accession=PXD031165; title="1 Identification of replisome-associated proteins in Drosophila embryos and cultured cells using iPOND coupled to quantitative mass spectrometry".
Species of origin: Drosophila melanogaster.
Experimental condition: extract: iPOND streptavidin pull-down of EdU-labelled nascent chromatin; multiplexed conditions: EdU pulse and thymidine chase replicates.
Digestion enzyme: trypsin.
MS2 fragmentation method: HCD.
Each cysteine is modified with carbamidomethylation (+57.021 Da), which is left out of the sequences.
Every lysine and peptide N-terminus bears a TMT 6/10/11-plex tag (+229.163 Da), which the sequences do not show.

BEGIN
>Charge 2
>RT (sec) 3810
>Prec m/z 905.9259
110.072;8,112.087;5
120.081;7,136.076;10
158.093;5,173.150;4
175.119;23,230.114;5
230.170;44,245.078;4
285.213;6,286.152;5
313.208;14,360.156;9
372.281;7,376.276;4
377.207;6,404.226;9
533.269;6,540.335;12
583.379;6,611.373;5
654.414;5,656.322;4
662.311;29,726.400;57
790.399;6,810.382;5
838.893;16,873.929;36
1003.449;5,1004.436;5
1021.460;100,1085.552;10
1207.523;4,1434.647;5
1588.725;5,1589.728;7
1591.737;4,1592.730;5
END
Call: M[Oxidation]LNADPFDEETQR (0.99)
Molecular formula: C73[13C]4H120N19[15N]O28S; Calculated mass: 1809.8406 Da; Precursor mass error: -1.9 ppm; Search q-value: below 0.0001; Protein match: AT13091p (rngo, Q9VXF9); Observed mass: 1809.837 Da
Interpreted peaks: 175.12 y1; 404.23 y3; 533.27 y4; 662.31 y5; 1021.46 y8; 1207.52 y10; 1434.65 y12; 377.21 b1; 790.40 b5; 158.09 y1-NH3; 286.15 y2-NH3; 1003.45 y8-H2O; 1004.44 y8-NH3; 540.34 b3-CH4SO; 611.37 b4-CH4SO; 726.40 b5-CH4SO; 1085.55 b8-CH4SO; 873.93 precursor-CH4SO++; 230.11 int(TQ); 245.08 int(DE); 360.16 int(DPF); 112.09 immonium R-NH3; 120.08 immonium F; 230.17 whole tag